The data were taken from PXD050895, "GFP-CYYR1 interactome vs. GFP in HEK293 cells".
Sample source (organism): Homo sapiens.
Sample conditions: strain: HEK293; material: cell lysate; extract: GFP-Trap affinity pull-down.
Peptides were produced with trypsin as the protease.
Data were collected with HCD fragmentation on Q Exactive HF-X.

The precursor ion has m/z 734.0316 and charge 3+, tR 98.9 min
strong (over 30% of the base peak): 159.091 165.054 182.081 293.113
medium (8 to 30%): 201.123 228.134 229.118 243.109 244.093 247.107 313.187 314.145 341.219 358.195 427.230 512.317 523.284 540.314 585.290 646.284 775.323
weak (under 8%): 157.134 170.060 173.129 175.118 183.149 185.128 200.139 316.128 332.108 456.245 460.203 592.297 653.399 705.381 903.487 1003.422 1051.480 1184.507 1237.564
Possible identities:
1. LAQNILSYLDLKSDEWEY (confidence 90%)
Chemical formula: C101H150N22O33
Calculated monoisotopic mass: 2199.0736 Da
Precursor error: -0.3 ppm
Intensity explained: 70%
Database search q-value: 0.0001
Protein: BAG family molecular chaperone regulator 5 (BAG5, Q9UL15)
Location: 430-447
Precursor neutral mass: 2199.073 Da
Residues the ladder does not order: L1-A2, S7-Y8, D10-E17
What each peak is: a2+ (157.134), immonium W (159.091), int. LS-CO (173.129), y1+ (182.081), b2+ (185.128), int. NI-CO (200.139), int. LS (201.123), int. NI (228.134), int. LD (229.118), int. QN (243.109), y2-H2O+ (293.113), b3+ (313.187), int. AQN (314.145), int. EW (316.128), int. SDE (332.108), int. NIL (341.219), b4+ (427.230), int. KSDE (460.203), a5+ (512.317), b5-NH3+ (523.284), b5+ (540.314), b6+ (653.399), b8+ (903.487), y8-H2O+ (1051.480), y9+ (1184.507)